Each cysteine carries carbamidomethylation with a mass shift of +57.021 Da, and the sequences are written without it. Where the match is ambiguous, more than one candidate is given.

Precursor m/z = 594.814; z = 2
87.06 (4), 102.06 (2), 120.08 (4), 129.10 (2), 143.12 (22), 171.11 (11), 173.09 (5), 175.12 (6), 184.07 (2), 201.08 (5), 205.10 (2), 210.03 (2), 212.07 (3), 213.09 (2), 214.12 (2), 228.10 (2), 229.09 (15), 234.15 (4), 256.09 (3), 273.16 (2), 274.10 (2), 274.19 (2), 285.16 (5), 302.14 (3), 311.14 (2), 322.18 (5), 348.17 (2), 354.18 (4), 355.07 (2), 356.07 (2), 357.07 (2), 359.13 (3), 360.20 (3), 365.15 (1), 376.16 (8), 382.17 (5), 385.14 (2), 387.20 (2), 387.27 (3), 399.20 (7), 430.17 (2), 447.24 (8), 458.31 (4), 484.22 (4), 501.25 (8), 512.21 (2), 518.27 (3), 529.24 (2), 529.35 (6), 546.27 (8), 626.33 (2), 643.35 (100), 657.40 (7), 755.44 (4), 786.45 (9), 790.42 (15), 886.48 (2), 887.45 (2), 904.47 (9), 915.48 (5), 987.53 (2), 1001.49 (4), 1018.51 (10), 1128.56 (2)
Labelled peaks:
mz,ion
175.12,y(1)
360.20,y(3)
643.35,y(6)
322.18,y(6)^2+
790.42,y(7)
904.47,y(8)
1018.51,y(9)
171.11,b(2)
285.16,b(3)
399.20,b(4)
546.27,b(5)
626.33,y(6)-NH3
387.20,y(7)-NH3^2+
1001.49,y(9)-NH3
501.25,y(9)-NH3^2+
382.17,b(4)-NH3
529.24,b(5)-NH3
143.12,a(2)
518.27,a(5)
214.12,int(VN)
229.09,int(NN)
376.16,int(NNF)
87.06,imm N
120.08,imm F
Top hit: AVNNFPVSGQR - 0.90
Formula: C51H81N17O16; Share of listed intensity explained: 68%; Bonds covered: 6 of 10; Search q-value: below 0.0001

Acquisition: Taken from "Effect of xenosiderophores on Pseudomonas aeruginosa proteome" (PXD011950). Sample: Pseudomonas aeruginosa PAO1. Conditions of this sample: strain: PAO1; material: cell lysate; medium: iron-starvation medium. Protease used: trypsin. These spectra were measured on Q Exactive.